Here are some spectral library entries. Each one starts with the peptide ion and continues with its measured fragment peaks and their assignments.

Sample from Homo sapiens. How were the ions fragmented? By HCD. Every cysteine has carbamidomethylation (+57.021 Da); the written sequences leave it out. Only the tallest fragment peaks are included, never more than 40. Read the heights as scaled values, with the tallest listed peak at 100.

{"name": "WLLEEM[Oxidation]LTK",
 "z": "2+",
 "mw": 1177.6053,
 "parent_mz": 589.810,
 "ms2": {"120.081": 11, "129.102": [10, "y1-H2O"], "130.065": 14, "130.086": [7, "y1-NH3"], "132.081": 13, "133.086": 37, "136.076": 4, "143.118": 8, "147.113": [11, "y1"], "159.092": [47, "imm(W)"], "170.060": 28, "177.112": 10, "185.165": 9, "187.087": 12, "198.128": 4, "200.143": 17, "213.160": 4, "227.155": 9, "248.160": [9, "y2"], "255.149": 61, "272.176": [100, "a2"], "283.144": 13, "300.171": [32, "b2"], "361.245": [7, "y3"], "388.116": 4, "508.280": [9, "y4"], "519.210": [4, "internal LEEM[Oxidation]"], "573.325": [8, "y5-CH4SO"], "604.300": 4, "637.323": [19, "y5"], "702.367": [11, "y6-CH4SO"], "748.357": [8, "y6-H2O"], "766.365": [35, "y6"], "768.422": 4, "815.450": [56, "y7-CH4SO"], "852.449": 4, "879.449": [95, "y7"], "928.526": 16, "966.515": 4, "992.531": [25, "y8"]}}
Conf.: 0.99

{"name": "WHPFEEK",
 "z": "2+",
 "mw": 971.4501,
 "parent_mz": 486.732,
 "ms2": {"110.071": [10, "imm(H)"], "120.081": [3, "imm(F)"], "129.102": [13, "y1-H2O"], "130.086": [7, "y1-NH3"], "132.081": 2, "147.113": [9, "y1"], "159.092": [26, "imm(W)"], "166.061": 12, "170.060": 4, "195.088": 13, "217.133": [9, "internal PF-CO"], "224.118": 27, "235.120": [2, "internal HP"], "240.134": 4, "245.128": [13, "internal PF"], "258.145": [14, "y2-H2O"], "276.155": [13, "y2"], "277.118": [3, "internal FE"], "279.124": 5, "296.150": [10, "a2"], "307.119": 35, "324.145": [83, "b2"], "364.176": 2, "374.171": [17, "internal PFE"], "387.187": [12, "y3-H2O"], "393.692": [9, "y6++"], "405.198": [8, "y3"], "406.157": 3, "475.218": 3, "478.219": [14, "parent-NH3++"], "503.213": [16, "internal PFEE"], "521.224": 4, "552.266": [10, "y4"], "631.307": [5, "y5-H2O"], "649.318": [100, "y5"], "680.282": 6, "697.309": [2, "b5"], "768.367": [4, "y6-H2O"], "786.376": [4, "y6"], "809.325": 4}}
Conf.: 0.99